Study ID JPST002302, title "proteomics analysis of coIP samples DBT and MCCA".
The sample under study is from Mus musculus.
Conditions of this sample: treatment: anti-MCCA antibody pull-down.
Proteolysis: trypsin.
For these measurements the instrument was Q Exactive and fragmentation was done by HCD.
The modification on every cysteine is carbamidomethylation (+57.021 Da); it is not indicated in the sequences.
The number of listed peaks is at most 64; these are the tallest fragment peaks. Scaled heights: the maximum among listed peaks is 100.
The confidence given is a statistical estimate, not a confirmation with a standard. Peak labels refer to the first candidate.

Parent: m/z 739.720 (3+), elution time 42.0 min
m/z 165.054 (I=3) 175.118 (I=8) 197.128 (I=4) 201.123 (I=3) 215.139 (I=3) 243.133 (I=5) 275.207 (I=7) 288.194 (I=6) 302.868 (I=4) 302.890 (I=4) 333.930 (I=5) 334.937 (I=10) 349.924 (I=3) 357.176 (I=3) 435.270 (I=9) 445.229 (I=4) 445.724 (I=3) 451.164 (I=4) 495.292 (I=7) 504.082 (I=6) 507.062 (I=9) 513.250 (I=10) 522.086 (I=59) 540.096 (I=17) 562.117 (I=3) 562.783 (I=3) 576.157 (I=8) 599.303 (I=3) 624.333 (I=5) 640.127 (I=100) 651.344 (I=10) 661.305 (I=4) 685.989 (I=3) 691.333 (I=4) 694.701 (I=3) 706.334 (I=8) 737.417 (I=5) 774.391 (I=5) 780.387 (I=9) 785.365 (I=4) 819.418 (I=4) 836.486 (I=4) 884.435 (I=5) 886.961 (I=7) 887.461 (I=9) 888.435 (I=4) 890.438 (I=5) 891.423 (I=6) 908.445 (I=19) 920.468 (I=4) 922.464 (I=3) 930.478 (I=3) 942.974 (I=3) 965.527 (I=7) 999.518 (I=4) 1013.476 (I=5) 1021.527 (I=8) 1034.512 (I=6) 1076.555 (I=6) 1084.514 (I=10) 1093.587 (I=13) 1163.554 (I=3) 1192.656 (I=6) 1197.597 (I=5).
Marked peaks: no ion series assigned
Proposed peptide: no peptide assigned